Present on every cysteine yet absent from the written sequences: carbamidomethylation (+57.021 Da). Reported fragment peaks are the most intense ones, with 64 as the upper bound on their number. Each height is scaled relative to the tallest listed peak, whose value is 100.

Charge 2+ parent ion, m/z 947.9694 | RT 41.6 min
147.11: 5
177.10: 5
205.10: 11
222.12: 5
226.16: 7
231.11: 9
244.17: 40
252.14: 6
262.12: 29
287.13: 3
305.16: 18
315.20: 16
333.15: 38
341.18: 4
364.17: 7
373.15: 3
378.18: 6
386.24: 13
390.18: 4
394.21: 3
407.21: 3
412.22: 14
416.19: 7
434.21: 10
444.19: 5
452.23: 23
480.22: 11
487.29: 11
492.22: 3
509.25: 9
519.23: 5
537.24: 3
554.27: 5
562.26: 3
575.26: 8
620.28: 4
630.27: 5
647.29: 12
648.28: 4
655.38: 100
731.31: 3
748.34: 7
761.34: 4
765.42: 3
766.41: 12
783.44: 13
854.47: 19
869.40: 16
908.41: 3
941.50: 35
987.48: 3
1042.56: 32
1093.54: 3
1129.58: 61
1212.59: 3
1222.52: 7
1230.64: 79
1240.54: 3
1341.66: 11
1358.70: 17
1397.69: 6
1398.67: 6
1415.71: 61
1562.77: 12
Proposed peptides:
  GFGAFGQTSTSAQPATAAPK | 99%
Elemental formula: C83H127N23O28 | Calculated mass: 1893.9221 Da | Error: +1.1 ppm | Intensity explained: 82% | Taxon: Sordaria macrospora
Fragment assignments: y1 147.11, a2 177.10, b2 205.10, y2-H2O 226.16, y2 244.17, b3 262.12, internal-GQT 287.13, a4 305.16, y3 315.20, b4 333.15, internal-PATA 341.18, y4 386.24, internal-PATAA 412.22, a5 452.23, b5 480.22, y5 487.29, a6 509.25, b6-H2O 519.23, b6 537.24, b7-H2O 647.29, b7-NH3 648.28, y7 655.38, b8-H2O 748.34, y8-H2O 765.42, y8-NH3 766.41, y8 783.44, y9 854.47, y10 941.50, y11 1042.56, y12 1129.58, y13 1230.64, y14-NH3 1341.66, y15-H2O 1397.69, y15 1415.71, y16 1562.77

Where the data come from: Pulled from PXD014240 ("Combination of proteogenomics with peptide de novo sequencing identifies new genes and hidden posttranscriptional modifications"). The sample comes from Sordaria macrospora. Recorded for this sample: strain: R19027 (wild type); genotype: wild type; genome: PRJNA391581; material: mycelium; time: 7 days; medium: BMM liquid medium; method: trypsin digestion, pH 8. For digestion, trypsin was used.